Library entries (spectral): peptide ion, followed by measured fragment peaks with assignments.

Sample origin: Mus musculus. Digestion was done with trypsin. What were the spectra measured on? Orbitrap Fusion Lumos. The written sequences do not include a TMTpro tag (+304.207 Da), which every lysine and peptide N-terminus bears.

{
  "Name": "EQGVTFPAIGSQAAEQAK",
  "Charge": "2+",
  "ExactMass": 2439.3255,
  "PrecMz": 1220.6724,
  "peaks": [[111.962, 10], [112.004, 10], [113.162, 9], [149.223, 20], [149.232, 13], [149.258, 12], [151.199, 10], [153.097, 12], [157.514, 11], [170.862, 12], [174.177, 12], [176.490, 17], [208.055, 14], [230.170, 42], [233.179, 19], [259.478, 16], [305.215, 34, "tag ion"], [323.702, 15], [388.287, 23], [434.256, 56, "b_1"], [451.319, 91, "y_1"], [522.357, 44, "y_2"], [562.315, 34, "b_2"], [619.337, 74, "b_3"], [632.398, 14], [650.416, 54, "y_3"], [690.409, 35, "a_4"], [718.405, 86, "b_4"], [742.311, 17], [779.456, 17, "y_4"], [801.442, 25, "b_5-18"], [819.454, 100, "b_5"], [850.501, 25, "y_5"], [921.526, 19, "y_6"], [938.526, 35, "a_6"], [948.506, 31, "b_6-18"], [966.520, 74, "b_6"], [1049.583, 17, "y_7"], [1134.605, 19, "b_8"], [1193.649, 48, "y_9"], [1247.699, 19, "b_9"], [1378.765, 21], [1474.818, 48, "y_12"], [1617.426, 19], [1856.828, 17]]
}
Probability: 0.99

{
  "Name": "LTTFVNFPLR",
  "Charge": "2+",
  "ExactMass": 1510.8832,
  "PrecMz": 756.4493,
  "peaks": [[110.071, 20], [112.421, 6], [119.887, 8], [120.080, 45, "Imm-F"], [124.888, 7], [136.075, 20], [143.116, 8], [158.092, 13, "y_1-17"], [159.951, 7], [175.119, 58, "y_1"], [177.330, 9], [178.300, 12], [183.148, 12], [198.673, 7], [211.144, 14], [216.114, 9], [226.118, 14], [230.113, 9], [230.170, 33], [233.179, 12], [240.134, 11], [240.884, 10], [241.081, 25], [243.408, 9], [258.108, 13], [259.092, 26], [262.119, 11], [267.195, 10], [294.035, 10], [305.214, 44, "tag ion"], [319.193, 29], [321.208, 11], [322.620, 9], [323.225, 33], [324.669, 9], [330.129, 100], [336.200, 21], [337.653, 9], [361.184, 11, "internal FVN"], [368.228, 35, "y_3-17"], [385.256, 38, "y_3"], [390.303, 23, "a_1"], [402.231, 24], [404.282, 39], [418.299, 67, "b_1"], [420.239, 17], [432.253, 11], [443.213, 26], [451.320, 56], [460.925, 11], [508.341, 20], [515.316, 21], [519.345, 22, "b_2"], [532.322, 11, "y_4"], [540.320, 11], [551.350, 17], [569.323, 12], [588.242, 13], [591.377, 14], [620.393, 19, "b_3"], [632.394, 17], [646.368, 10, "y_5"], [652.399, 17], [704.462, 15], [734.433, 20], [738.470, 20], [747.442, 14, "precursor-18^2"], [753.448, 13], [763.414, 12], [767.461, 22, "b_4"], [817.546, 12], [842.436, 35], [866.534, 22, "b_5"], [907.496, 10], [923.477, 16], [950.475, 12], [980.578, 25, "b_6"], [993.547, 15, "y_8"], [1010.545, 20], [1029.697, 17], [1093.706, 10], [1094.598, 65, "y_9"], [1127.627, 17, "b_7"], [1207.681, 15, "b_8-17"], [1283.737, 19], [1308.740, 11], [1310.731, 12], [1313.744, 11], [1334.736, 15], [1350.749, 58], [1385.743, 12], [1438.056, 13]]
}
Probability: 0.99

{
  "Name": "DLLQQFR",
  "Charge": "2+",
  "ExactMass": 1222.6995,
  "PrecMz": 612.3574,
  "peaks": [[110.071, 2], [112.087, 2, "Imm-R-17"], [115.086, 2], [116.070, 2], [120.081, 11, "Imm-F"], [146.092, 2], [157.108, 1, "y_1-18"], [158.092, 11, "y_1-17"], [175.119, 34, "y_1"], [184.096, 1], [190.097, 4], [230.170, 11], [231.112, 2], [232.177, 2], [239.113, 2], [242.149, 3, "internal LQ"], [247.129, 2], [257.124, 6, "internal QQ"], [259.107, 1], [262.155, 1], [276.134, 2, "internal QF"], [305.161, 13, "y_2-17"], [305.214, 4, "tag ion"], [322.187, 8, "y_2"], [322.240, 1], [342.144, 2], [348.257, 1], [353.182, 1], [355.233, 2, "internal LLQ"], [359.171, 1], [370.209, 2, "internal LQQ"], [373.187, 2], [387.166, 2], [394.197, 1], [404.192, 2, "internal QQF"], [415.208, 5], [420.241, 41, "b_1"], [433.219, 6, "y_3-17"], [450.245, 6, "y_3"], [483.292, 1, "internal LLQQ"], [484.220, 2], [500.259, 1], [505.330, 3, "a_2"], [517.279, 1, "internal LQQF"], [519.309, 3], [527.224, 2], [532.339, 2], [533.325, 37, "b_2"], [543.266, 3], [561.278, 5, "y_4-17"], [578.303, 7, "y_4"], [583.824, 1], [616.360, 1], [618.413, 4, "a_3"], [646.409, 47, "b_3"], [663.435, 3], [674.360, 2, "y_5-17"], [691.387, 8, "y_5"], [726.422, 2], [746.472, 3, "a_4"], [774.467, 35, "b_4"], [787.446, 3, "y_6-17"], [791.493, 3], [804.471, 100, "y_6"], [814.455, 1], [829.473, 1], [874.529, 4, "a_5"], [885.497, 2, "b_5-17"], [901.489, 2], [902.524, 18, "b_5"], [919.498, 6], [976.517, 2], [991.530, 5], [994.542, 13], [1003.536, 1], [1007.548, 1], [1021.592, 2], [1045.542, 12], [1062.567, 72], [1090.562, 4], [1181.685, 3], [1205.694, 5]]
}
Probability: 0.99

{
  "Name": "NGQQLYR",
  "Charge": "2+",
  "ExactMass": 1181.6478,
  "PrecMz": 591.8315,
  "peaks": [[110.071, 4], [110.811, 2], [112.087, 4, "Imm-R-17"], [115.086, 2], [136.075, 7, "Imm-Y"], [141.840, 2], [153.934, 2], [158.092, 5, "y_1-17"], [170.081, 5], [175.118, 30, "y_1"], [190.052, 3], [198.075, 11], [206.091, 2], [206.347, 2], [230.170, 11], [232.176, 3], [232.299, 3], [240.623, 3], [246.898, 2], [255.097, 9], [255.931, 3], [275.389, 3], [285.659, 2], [302.671, 7], [304.741, 2], [305.214, 7, "tag ion"], [308.041, 3], [314.148, 3], [314.774, 3], [321.155, 8, "y_2-17"], [322.241, 3], [323.224, 7], [329.158, 3], [339.516, 3], [342.131, 3], [344.120, 3], [372.237, 2], [381.140, 3], [419.256, 7, "b_1"], [451.264, 5, "y_3"], [451.320, 10], [457.295, 3], [476.277, 4, "b_2"], [493.304, 3], [495.388, 3], [559.735, 3], [569.826, 4], [574.295, 6], [604.335, 13, "b_3"], [702.396, 3], [721.360, 4], [732.394, 23, "b_4"], [764.405, 6, "y_6"], [778.383, 7], [809.970, 3], [816.423, 3], [845.479, 14, "b_5"], [860.444, 6], [861.415, 4], [865.413, 3], [878.438, 4], [922.429, 4], [953.488, 8], [1004.492, 7], [1008.524, 9], [1021.517, 46], [1022.516, 100], [1050.520, 4], [1054.523, 9], [1118.638, 7], [1165.630, 4]]
}
Probability: 0.98

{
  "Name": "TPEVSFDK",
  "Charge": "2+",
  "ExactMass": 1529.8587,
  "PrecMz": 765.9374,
  "peaks": [[110.071, 12], [120.081, 11, "Imm-F"], [124.076, 5], [136.076, 7], [142.299, 2], [150.091, 7], [162.409, 3], [170.116, 4], [174.055, 5], [175.119, 12], [175.156, 3], [179.562, 3], [199.108, 6], [209.129, 9], [222.157, 3], [227.103, 12], [230.113, 12], [230.170, 37], [235.144, 19], [248.193, 5], [256.169, 6], [258.727, 3], [261.159, 8], [269.139, 3], [273.982, 3], [285.170, 3], [305.215, 51, "tag ion"], [308.215, 3], [321.209, 4], [323.226, 12], [326.171, 5, "internal PEV"], [332.948, 3], [341.222, 21], [345.224, 5], [348.258, 12], [362.236, 25], [362.275, 5], [371.174, 3], [378.268, 25, "a_1"], [388.253, 9], [388.289, 12], [392.248, 6], [393.177, 3], [406.263, 100, "b_1"], [415.224, 6], [426.276, 16], [430.029, 3], [434.258, 7], [451.321, 75, "y_1"], [456.208, 4], [473.305, 10], [474.270, 4], [511.329, 15], [544.683, 3], [548.302, 14], [566.347, 19, "y_2"], [569.240, 4], [581.861, 4], [596.381, 18], [607.410, 3], [611.328, 4], [632.358, 19, "b_3"], [663.401, 17], [676.304, 8], [681.435, 63], [692.396, 4], [713.416, 10, "y_3"], [731.427, 17, "b_4"], [734.922, 10], [746.396, 5], [748.456, 4], [776.488, 5], [800.448, 22, "y_4"], [818.457, 7, "b_5"], [821.401, 4], [853.426, 6], [887.479, 4], [899.521, 7, "y_5"], [900.520, 16], [923.431, 4], [952.481, 4], [965.469, 6], [969.487, 8], [971.493, 8], [982.489, 5], [1080.562, 6, "b_7"], [1081.555, 23], [1099.583, 4], [1108.608, 6], [1125.611, 22, "y_7"], [1126.615, 78], [1140.550, 4], [1147.593, 5], [1227.665, 6], [1302.704, 9], [1311.698, 4], [1353.734, 7], [1370.730, 22], [1371.731, 44], [1513.854, 9]]
}
Probability: 0.99